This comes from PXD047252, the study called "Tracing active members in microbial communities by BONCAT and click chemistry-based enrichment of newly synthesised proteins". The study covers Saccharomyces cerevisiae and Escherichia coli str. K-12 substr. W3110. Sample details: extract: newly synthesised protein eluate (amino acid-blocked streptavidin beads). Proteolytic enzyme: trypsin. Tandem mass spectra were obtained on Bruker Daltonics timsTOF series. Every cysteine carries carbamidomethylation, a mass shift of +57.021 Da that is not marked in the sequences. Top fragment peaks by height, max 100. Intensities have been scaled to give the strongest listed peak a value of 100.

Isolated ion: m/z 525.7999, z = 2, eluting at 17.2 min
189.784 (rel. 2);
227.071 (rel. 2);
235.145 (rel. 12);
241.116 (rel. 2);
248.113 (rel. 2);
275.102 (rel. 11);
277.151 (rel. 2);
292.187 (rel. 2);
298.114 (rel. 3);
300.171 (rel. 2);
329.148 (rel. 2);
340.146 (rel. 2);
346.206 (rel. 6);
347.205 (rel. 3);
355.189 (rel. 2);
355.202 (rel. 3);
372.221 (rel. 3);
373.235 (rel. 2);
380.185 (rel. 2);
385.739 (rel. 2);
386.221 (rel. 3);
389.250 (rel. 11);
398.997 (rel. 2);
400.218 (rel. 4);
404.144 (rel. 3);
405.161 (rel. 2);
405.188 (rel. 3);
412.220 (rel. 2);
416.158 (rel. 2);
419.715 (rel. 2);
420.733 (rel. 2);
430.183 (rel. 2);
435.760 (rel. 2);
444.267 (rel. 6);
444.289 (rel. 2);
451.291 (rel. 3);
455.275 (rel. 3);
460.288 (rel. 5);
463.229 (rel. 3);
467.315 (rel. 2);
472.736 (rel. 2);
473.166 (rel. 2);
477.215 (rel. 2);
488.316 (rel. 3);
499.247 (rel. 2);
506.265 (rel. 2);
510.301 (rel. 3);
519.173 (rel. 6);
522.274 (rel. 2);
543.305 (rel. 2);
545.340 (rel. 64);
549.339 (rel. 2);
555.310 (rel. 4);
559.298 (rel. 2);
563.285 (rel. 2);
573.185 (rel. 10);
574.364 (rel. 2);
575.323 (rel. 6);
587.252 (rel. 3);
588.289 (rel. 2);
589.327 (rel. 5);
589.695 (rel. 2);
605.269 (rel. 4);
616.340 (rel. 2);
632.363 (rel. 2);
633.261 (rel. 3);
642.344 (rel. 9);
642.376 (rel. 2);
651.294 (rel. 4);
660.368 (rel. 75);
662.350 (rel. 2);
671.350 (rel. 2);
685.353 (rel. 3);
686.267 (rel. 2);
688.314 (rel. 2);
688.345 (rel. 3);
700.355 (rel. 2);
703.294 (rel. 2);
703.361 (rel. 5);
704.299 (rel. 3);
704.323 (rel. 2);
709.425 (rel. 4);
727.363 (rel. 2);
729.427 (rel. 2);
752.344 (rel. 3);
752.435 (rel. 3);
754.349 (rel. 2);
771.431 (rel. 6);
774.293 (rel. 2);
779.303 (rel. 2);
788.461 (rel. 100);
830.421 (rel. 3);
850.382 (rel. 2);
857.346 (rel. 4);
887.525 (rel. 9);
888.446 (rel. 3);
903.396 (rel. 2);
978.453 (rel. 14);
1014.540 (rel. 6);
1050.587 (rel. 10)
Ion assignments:
  389.250 y3+ +LTR
  488.316 y4+ +V
  545.340 y5+ +G
  660.368 y6+ +D
  788.461 y7+ +K
  887.525 y8+ +V
  444.267 y8++
  506.265 b4+
  563.285 b5+ +G
  662.350 b6+ +V
  372.221 y3-NH3+
  771.431 y7-NH3+
  386.221 y7-NH3++
  435.760 y8-NH3++
  235.145 a2+
  1050.587 prec+
  400.218 internal-VKDG
Plausible peptides:
1. YVKDGVLTR, probability 0.99
Molecular formula: C47H79N13O14
Monoisotopic mass: 1049.5869 Da
Error: -1.6 ppm
Intensity explained: 56%
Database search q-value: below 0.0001
Species: Escherichia coli
Neutral mass: 1049.585 Da
Residues whose order the peaks leave open: L7-R9